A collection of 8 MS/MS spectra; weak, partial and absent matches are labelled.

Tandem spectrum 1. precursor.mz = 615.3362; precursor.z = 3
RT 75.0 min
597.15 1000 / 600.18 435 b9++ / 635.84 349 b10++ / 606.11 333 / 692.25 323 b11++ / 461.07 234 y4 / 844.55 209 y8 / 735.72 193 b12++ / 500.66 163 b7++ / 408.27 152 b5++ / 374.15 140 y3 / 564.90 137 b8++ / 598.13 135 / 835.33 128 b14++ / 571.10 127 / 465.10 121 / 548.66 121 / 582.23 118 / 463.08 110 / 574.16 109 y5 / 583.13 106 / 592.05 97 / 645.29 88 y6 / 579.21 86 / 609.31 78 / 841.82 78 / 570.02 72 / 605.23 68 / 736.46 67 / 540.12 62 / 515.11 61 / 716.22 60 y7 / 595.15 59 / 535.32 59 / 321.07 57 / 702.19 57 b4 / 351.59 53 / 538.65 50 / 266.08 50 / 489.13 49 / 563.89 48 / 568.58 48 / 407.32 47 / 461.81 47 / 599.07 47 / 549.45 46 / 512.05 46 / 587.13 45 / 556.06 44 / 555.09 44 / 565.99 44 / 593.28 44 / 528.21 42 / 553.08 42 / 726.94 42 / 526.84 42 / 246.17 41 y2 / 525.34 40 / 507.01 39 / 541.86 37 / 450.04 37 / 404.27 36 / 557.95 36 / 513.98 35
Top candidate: (+304.21)-DNPALNAQAALSQAR
ID confidence: 90%
Chemical formula: C71[13C]7H131N23[15N]2O26
Backbone bonds with an ion: 10 of 14
Order not fixed by the main ion series: D1-A4, N6-A7

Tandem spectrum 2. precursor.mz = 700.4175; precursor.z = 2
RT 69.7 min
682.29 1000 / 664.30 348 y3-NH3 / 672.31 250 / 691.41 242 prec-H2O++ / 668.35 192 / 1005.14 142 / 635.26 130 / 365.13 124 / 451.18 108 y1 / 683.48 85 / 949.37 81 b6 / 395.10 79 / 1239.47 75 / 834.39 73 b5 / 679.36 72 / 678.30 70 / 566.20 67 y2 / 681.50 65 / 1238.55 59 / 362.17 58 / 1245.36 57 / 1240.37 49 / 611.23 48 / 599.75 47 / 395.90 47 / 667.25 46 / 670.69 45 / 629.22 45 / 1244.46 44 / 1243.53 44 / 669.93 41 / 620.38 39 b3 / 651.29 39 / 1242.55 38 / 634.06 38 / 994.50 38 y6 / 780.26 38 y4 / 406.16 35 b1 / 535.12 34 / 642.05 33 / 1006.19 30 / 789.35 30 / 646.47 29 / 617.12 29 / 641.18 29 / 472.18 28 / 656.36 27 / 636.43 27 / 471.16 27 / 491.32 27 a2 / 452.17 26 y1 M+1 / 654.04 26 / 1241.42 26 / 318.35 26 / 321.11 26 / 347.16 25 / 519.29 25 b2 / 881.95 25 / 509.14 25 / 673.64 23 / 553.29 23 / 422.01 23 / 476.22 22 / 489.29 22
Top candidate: (+304.21)-TITVDDK(+304.21)
ID confidence: 98%
Chemical formula: C49[13C]14H108N10[15N]4O20
Backbone bonds with an ion: 5 of 6
Order not fixed by the main ion series: V4-D5

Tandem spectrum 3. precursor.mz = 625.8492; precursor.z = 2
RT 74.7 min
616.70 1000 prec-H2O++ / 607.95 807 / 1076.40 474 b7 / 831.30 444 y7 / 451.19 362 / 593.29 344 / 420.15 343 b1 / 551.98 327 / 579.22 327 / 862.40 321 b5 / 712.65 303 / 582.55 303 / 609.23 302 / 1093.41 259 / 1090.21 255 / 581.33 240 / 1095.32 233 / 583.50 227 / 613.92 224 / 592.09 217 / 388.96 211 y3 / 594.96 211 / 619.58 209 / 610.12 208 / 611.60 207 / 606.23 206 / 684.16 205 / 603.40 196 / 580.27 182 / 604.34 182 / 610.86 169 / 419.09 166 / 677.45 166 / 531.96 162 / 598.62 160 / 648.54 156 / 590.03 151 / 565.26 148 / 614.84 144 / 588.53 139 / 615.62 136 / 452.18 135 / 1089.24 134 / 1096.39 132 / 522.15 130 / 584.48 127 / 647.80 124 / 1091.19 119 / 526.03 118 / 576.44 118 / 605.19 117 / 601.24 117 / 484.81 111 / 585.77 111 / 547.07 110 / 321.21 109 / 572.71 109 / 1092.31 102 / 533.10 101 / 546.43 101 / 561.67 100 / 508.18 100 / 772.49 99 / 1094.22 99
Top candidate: (+304.21)-DLSLEVDR
ID confidence: 80%

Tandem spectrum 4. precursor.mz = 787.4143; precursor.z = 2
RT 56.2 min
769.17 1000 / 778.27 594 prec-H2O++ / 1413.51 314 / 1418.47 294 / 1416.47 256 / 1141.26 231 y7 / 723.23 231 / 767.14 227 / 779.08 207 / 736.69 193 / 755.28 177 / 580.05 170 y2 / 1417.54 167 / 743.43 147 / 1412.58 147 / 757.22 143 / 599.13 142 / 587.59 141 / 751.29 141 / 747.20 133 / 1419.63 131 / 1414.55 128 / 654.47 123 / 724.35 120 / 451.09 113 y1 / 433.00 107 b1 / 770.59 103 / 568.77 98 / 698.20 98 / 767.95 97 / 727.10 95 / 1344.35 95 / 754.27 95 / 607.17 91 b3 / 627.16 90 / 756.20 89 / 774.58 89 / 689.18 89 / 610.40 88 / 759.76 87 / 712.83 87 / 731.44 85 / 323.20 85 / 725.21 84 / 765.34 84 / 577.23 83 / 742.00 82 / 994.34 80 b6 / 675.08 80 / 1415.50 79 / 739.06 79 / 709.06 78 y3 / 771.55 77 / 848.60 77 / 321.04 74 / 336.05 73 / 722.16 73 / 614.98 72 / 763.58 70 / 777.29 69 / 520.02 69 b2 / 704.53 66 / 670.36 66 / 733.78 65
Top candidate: (+304.21)-QSSEEEEK(+304.21)
ID confidence: 99%
Chemical formula: C53[13C]14H110N12[15N]4O26
Backbone bonds with an ion: 6 of 7
Order not fixed by the main ion series: none

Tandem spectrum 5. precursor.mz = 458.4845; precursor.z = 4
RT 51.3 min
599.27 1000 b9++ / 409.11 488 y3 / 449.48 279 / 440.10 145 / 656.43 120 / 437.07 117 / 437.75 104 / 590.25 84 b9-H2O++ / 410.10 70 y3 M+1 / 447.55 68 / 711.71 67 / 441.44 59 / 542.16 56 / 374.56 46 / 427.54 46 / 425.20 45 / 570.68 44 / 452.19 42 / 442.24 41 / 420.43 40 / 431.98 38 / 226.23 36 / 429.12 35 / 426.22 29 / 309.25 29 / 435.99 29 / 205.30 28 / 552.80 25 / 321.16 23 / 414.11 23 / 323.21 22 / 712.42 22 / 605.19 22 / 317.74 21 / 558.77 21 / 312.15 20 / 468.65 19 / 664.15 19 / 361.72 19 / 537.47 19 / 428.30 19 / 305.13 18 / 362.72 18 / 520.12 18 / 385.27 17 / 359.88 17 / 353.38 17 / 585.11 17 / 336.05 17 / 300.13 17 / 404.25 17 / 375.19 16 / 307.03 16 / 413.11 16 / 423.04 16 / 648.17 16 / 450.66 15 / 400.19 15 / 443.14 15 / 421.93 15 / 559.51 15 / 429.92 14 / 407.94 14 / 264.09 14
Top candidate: (+304.21)-AQTPHEDGGPQPHR
ID confidence: 99%
Chemical formula: C71[13C]7H120N24[15N]2O25
Backbone bonds with an ion: 2 of 13
Order not fixed by the main ion series: A1-G9, P10-Q11, P12-R14

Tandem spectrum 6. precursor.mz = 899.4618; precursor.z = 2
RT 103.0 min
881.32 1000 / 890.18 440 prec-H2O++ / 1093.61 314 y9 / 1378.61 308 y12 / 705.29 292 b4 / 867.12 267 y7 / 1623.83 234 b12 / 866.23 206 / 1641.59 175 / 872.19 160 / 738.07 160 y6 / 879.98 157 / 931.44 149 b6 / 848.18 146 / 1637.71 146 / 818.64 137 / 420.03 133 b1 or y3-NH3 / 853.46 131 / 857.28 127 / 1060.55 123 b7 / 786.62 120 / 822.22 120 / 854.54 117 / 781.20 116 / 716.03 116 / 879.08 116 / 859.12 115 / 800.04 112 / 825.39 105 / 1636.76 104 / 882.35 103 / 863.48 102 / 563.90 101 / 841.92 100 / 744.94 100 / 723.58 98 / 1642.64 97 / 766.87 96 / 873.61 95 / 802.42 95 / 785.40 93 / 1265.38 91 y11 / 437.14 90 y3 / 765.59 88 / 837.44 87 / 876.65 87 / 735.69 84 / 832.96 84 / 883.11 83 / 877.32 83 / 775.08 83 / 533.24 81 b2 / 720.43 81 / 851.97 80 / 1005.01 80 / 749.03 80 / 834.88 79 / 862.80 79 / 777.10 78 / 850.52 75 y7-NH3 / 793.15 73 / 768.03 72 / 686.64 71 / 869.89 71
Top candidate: (+304.21)-DLGDLIEATEFDR
ID confidence: 99%
Chemical formula: C72[13C]7H125N17[15N]2O28
Backbone bonds with an ion: 7 of 12
Order not fixed by the main ion series: G3-D4, A8-E10, F11-D12

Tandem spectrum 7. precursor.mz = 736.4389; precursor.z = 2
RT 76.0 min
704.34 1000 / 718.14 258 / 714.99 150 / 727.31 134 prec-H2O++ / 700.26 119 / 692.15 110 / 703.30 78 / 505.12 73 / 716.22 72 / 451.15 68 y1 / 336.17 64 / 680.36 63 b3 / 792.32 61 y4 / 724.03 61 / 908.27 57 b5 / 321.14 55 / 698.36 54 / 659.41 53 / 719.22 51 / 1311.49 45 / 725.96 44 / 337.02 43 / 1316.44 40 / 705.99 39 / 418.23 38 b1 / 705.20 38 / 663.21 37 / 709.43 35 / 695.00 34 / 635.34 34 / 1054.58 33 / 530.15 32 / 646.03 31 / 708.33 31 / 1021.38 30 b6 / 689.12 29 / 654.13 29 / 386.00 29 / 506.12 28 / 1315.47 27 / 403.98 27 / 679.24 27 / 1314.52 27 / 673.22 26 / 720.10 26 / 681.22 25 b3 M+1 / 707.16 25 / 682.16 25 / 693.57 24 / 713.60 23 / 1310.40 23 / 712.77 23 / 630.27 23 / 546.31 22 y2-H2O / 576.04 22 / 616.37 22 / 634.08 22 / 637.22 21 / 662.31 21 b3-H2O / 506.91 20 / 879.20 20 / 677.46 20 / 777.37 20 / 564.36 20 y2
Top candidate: (+304.21)-LM(+15.99)DEVIK(+304.21)
ID confidence: 90%
Chemical formula: C53[13C]14H116N10[15N]4O19S
Backbone bonds with an ion: 4 of 6
Order not fixed by the main ion series: M2-D3, E4-V5

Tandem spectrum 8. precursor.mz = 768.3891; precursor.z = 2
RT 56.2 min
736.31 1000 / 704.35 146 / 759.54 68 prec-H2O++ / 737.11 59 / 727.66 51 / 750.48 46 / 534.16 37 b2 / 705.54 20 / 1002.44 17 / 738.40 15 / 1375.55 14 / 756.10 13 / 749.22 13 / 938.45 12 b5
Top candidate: (+304.21)-NDM(+15.99)EQM(+15.99)K(+304.21)
ID confidence: 90%
Chemical formula: C50[13C]14H108N12[15N]4O22S2
Backbone bonds with an ion: 2 of 6
Order not fixed by the main ion series: N1-D2, M3-Q5, M6-K7

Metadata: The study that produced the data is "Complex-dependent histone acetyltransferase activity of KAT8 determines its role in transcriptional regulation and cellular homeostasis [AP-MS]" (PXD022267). The sample originates from Homo sapiens. The sample: strain: THP-1; material: cells, anti-FLAG immunoprecipitate; treatment: anti-FLAG pull-down; mixed bait: parental, FLAG-KANSL2, FLAG-KANSL3, FLAG-KAT8. The digestion used trypsin. Spectra were acquired by CID fragmentation; the instrument was Orbitrap Fusion Lumos. MS2 resolution: low (0.5 m/z tolerance).